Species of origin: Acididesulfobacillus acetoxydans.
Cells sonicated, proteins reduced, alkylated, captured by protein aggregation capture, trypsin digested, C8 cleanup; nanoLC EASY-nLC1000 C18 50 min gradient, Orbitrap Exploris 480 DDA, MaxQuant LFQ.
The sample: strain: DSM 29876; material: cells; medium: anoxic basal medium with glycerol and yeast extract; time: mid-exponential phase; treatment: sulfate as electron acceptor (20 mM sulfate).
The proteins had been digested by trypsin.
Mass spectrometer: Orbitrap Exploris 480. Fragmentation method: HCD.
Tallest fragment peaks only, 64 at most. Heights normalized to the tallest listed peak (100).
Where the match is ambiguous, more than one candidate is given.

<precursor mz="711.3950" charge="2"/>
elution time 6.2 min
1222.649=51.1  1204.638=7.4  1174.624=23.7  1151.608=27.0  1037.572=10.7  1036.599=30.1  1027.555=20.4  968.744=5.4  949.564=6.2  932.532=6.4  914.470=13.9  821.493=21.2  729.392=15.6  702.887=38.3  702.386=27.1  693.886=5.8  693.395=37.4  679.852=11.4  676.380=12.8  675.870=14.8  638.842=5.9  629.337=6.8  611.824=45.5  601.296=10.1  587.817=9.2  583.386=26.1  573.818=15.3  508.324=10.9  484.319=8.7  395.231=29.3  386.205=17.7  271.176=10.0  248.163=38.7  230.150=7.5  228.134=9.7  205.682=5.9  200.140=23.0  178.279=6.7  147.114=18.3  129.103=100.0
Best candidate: AKADSQKGQIFTK, 0.99
Modified residues: none
Molecular formula: C62H104N18O20
Mass error: +5.6 ppm
Share of listed intensity explained: 78%
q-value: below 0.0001
Protein match: Probable transcriptional regulatory protein DEACI_2344 (DEACI_2344, A0A8S0XXE8)
Taxon: Acididesulfobacillus acetoxydans
Measured neutral mass: 1420.775 Da
Order not fixed by the main ion series: S5-Q6, G8-Q9
Matched peaks:
y1+ 147.114
y2+ 248.163
y3+ 395.231
y6+ 693.395
y7+ 821.493
y10+ 1151.608
y11+ 1222.649
y11++ 611.824
y12++ 675.870
b2+ 200.140
b3+ 271.176
b4+ 386.205
b6+ 601.296
b7+ 729.392
b9+ 914.470
b10+ 1027.555
b11+ 1174.624
b11++ 587.817
y1-H2O+ 129.103
y2-H2O+ 230.150
y8-NH3+ 932.532
y11-H2O+ 1204.638
b12-H2O++ 629.337
p-H2O++ 702.386
p-NH3++ 702.887